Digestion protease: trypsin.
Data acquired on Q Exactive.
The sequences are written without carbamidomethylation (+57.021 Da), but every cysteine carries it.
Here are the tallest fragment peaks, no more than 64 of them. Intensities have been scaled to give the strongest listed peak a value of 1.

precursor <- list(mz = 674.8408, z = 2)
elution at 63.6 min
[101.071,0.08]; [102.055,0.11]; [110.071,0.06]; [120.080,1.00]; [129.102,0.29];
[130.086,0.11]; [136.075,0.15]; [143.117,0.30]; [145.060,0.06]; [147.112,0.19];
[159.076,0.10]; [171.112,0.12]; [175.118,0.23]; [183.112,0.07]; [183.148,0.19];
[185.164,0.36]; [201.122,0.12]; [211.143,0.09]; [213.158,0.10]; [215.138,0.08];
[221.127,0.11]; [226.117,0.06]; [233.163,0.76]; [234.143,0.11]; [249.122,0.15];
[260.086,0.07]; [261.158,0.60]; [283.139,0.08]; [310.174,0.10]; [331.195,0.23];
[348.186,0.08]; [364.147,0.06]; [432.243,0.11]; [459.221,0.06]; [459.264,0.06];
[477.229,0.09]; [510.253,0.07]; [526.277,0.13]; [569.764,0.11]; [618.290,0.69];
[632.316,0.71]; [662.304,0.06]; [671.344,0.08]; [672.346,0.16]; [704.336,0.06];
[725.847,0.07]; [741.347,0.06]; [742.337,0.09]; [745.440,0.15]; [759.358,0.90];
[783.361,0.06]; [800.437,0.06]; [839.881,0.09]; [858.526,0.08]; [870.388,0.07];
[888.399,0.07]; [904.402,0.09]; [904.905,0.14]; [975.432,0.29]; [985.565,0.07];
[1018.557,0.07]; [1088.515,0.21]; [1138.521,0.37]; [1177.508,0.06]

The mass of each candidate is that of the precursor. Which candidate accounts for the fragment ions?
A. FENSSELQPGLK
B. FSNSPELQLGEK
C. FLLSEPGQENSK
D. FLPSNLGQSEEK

Option C.

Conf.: 0.99
Peak assignments: 147.112 y1, 234.143 y2, 348.186 y3, 477.229 y4, 662.304 y6, 759.358 y7, 888.399 y8, 975.432 y9, 1088.515 y10, 261.158 b2, 129.102 y1-H2O, 130.086 y1-NH3, 459.221 y4-H2O, 741.347 y7-H2O, 742.337 y7-NH3, 870.388 y8-H2O, 233.163 a2, 183.112 internal LS-H2O, 201.122 internal LS, 283.139 internal PGQ, 101.071 Q immonium, 102.055 E immonium, 120.080 F immonium